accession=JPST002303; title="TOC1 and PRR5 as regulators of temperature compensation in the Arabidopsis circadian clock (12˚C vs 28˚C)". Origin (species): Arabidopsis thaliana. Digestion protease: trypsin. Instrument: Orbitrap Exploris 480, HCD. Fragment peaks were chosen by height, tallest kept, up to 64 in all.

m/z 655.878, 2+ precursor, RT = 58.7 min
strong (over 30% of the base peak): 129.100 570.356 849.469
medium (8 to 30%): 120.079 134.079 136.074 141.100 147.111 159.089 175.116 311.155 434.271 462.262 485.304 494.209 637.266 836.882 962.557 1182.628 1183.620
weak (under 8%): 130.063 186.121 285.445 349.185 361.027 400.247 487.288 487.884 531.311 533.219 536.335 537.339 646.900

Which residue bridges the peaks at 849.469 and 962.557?
The match is leucine or isoleucine (L/I): gap 113.088, residue mass 113.084.

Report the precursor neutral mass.
The value is 1309.741 Da, the product of (m/z − 1.00728) and 2.

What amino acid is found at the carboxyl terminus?
R (arginine).

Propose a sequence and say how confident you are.
KGYIPLSTYLR (confident)

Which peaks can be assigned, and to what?
175.116 (y1) | 849.469 (y7) | 962.557 (y8) | 1182.628 (y10) | 186.121 (b2) | 349.185 (b3) | 462.262 (b4) | 434.271 (a4) | 136.074 (immonium Y)

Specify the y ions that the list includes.
y1, y7, y8 and y10.

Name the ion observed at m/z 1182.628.
The peak at m/z 1182.628 belongs to y10, i.e. the last 10 residues (GYIPLSTYLR), charge 1+.

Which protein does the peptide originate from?
Large ribosomal subunit protein eL21z/eL21y (RPL21A, Q43291), residues 22 to 32 (shared; other genes: 4).

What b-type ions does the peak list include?
b2, b3 and b4.